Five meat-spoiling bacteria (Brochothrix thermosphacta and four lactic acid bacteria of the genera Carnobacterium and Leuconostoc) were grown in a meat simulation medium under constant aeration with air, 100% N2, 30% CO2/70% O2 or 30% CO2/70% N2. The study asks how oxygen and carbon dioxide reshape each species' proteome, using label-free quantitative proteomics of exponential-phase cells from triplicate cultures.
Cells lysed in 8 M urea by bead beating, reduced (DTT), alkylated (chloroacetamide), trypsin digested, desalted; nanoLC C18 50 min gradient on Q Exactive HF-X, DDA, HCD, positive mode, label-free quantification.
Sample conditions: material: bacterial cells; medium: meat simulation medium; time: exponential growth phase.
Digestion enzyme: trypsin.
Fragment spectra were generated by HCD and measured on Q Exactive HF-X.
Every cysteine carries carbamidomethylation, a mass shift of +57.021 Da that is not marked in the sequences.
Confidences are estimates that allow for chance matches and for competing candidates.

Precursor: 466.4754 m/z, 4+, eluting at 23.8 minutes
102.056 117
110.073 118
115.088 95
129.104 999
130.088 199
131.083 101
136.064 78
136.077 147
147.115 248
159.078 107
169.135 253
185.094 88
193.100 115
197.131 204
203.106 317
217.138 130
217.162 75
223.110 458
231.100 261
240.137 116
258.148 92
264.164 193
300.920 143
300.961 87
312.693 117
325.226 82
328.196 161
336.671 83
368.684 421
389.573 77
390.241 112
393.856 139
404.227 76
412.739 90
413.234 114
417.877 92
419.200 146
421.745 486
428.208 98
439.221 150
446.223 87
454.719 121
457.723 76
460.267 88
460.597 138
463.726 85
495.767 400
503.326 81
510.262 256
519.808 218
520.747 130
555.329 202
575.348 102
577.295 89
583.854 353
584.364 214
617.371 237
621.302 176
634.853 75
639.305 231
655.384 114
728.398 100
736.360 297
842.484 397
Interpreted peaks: 102.056 = imm. E, 110.073 = imm. H, 129.104 = y1-H2O, 130.088 = y1-NH3, 136.077 = imm. Y, 147.115 = y1, 223.110 = b6 3+, 258.148 = y2-H2O, 368.684 = y6 2+, 419.200 = b8-H2O 2+, 428.208 = b8 2+, 439.221 = y3, 454.719 = b9-H2O 2+, 463.726 = b9 2+, 510.262 = y4, 520.747 = b10 2+, 639.305 = y5, 736.360 = y6
Candidate: HKNSAETSANSPEAYEK
Match probability: 0.99
Modifications: none; Chemical formula: C77H119N23O31; Calculated monoisotopic mass: 1861.8442 Da; Mass error: +15.1 ppm; Explained intensity: 38%